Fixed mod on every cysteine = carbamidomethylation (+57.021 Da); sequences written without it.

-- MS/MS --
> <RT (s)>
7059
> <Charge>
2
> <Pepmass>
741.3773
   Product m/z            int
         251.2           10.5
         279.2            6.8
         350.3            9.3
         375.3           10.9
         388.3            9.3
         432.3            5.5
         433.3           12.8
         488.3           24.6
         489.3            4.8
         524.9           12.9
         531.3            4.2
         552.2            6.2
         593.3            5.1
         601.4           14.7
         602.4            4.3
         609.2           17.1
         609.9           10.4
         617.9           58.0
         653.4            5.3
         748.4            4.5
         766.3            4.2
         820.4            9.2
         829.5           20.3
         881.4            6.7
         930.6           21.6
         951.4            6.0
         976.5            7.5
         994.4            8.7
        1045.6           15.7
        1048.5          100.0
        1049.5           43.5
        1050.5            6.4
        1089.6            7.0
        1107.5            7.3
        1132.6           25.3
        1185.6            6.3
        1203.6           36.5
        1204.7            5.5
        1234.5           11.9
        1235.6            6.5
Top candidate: MFASDTIDILNNK 90%
Theoretical neutral mass: 1480.7232 Da
Precursor mass error: +11.4 ppm
Bonds covered: 9 of 12
Neutral mass: 1480.740 Da
Order taken from the database: M1-F2, N11-K13
Identified fragments:
y11 1203.6
y10 1132.6
y4 488.3
y8 930.6
y7 829.5
y9 1045.6
y5 601.4
y3 375.3
a2 251.2
b3 350.3
b9 994.4
b9-H2O 976.5
b10 1107.5
b10-H2O 1089.6
b2 279.2
b8 881.4
y11-H2O 1185.6
b5 552.2
y11 M+1 1204.7
b6 653.4
y11-H2O 2+ 593.3
y4 M+1 489.3
b7-H2O 748.4
b7 766.3

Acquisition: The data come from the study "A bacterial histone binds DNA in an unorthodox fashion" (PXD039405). Sample conditions: organism: Bdellovibrio bacteriovorus; material: cells; extract: sucrose gradient top fraction (soluble cytosolic proteins); method: LTQ Orbitrap Velos, CID, 120 min stepped gradient. Proteins were subjected to digestion with trypsin. Fragmented using CID. Fragment m/z values are accurate only to about 0.5.